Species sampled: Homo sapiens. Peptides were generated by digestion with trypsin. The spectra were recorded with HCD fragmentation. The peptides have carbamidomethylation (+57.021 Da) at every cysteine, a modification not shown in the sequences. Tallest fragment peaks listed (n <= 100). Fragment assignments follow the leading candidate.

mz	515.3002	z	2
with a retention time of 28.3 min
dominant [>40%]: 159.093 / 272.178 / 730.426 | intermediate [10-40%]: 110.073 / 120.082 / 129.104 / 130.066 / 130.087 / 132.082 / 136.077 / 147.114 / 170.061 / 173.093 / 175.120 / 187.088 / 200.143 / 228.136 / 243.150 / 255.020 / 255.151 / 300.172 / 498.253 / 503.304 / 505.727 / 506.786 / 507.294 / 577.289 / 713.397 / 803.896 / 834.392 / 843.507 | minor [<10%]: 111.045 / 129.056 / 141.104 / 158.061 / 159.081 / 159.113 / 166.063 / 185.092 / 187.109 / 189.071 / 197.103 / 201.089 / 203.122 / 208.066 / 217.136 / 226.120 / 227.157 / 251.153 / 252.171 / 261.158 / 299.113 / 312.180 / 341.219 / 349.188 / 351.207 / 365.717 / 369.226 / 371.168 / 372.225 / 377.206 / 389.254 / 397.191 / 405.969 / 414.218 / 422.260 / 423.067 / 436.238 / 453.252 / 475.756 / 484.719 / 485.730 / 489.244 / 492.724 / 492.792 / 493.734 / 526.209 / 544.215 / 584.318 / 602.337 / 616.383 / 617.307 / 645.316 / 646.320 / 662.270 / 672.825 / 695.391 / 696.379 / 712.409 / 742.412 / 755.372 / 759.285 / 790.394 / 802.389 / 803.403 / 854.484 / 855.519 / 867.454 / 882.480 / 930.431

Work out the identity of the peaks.
y1 (147.114) | y2 (261.158) | y3 (389.254) | y5 (616.383) | y6 (730.426) | y6^2 (365.717) | y7 (843.507) | y7^2 (422.260) | b2 (300.172) | b3 (414.218) | y1-18 (129.104) | y1-17 (130.087) | y3-17 (372.225) | y6-17 (713.397) | b3-17 (397.191) | a2 (272.178) | prec-17^2 (506.786) | int(INL) (341.219) | imm. W (159.093)

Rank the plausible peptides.
WINLNKNK (prob. 0.99)

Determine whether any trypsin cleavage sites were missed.
missed=1; after K6.

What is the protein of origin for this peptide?
Keratocan (KERA, O60938), residues 99 to 106.

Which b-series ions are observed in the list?
b2 and b3.